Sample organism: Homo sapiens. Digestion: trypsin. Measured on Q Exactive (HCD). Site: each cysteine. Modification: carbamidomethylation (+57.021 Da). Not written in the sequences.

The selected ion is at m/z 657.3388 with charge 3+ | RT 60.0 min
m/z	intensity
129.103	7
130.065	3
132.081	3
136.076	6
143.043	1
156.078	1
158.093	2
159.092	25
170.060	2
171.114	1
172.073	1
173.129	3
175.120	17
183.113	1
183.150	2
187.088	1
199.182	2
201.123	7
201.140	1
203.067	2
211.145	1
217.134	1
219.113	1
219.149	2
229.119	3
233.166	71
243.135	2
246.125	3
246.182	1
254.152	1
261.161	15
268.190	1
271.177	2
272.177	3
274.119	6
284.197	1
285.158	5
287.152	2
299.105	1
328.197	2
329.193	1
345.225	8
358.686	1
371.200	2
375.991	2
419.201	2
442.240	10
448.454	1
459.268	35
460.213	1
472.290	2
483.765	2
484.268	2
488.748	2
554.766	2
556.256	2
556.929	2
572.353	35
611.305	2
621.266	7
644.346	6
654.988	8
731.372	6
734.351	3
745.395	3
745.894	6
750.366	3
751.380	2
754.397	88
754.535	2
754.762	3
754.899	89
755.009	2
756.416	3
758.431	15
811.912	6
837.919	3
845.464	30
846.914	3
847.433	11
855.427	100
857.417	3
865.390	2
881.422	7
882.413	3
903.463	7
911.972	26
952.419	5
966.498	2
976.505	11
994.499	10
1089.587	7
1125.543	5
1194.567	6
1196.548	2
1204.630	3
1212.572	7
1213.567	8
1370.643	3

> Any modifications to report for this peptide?
Nope.

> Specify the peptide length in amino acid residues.
16 residues in total.

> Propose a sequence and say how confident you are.
1. FLSDFRDLMSWINGIR	high

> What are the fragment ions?
855.427 = y14++ | 754.899 = y12++ isotope | 754.397 = y12++ | 233.166 = a2 | 572.353 = y5 | 459.268 = y4 | 845.464 = y7 | 911.972 = y15++ | 159.092 = Imm-W | 175.120 = y1 | 758.431 = y6 | 261.161 = b2 | 976.505 = y8 | 994.499 = b8 | 442.240 = y4-NH3 | 1213.567 = b10 isotope | 345.225 = y3 | 881.422 = b7 | 1212.572 = b10 | 1089.587 = y9 | 201.123 = int(LS) | 903.463 = y15-NH3++ | 811.912 = y13++ | 745.894 = y12-NH3++ | 1194.567 = b10-H2O | 274.119 = int(SW) | 1125.543 = b9 | 285.158 = int(ING) | 173.129 = int(LS-CO) | 229.119 = int(DL) | 846.914 = y14-NH3++ | 745.395 = y12-H2O++ | 246.125 = int(SW-CO) | 1204.630 = y10 | 158.093 = y1-NH3 | 328.197 = y3-NH3 | 371.200 = y6-NH3++ | 271.177 = y2-NH3 | 203.067 = int(SD) | 554.766 = b9-NH3++ | 172.073 = int(NG) | 183.113 = int(LS-H2O) | 171.114 = int(GI)

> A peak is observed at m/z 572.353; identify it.
m/z 572.353 = y5; the last 5 residues (INGIR), charge 1+.

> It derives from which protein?
Spectrin alpha chain, non-erythrocytic 1 (SPTAN1, Q13813), residues 1344 to 1359.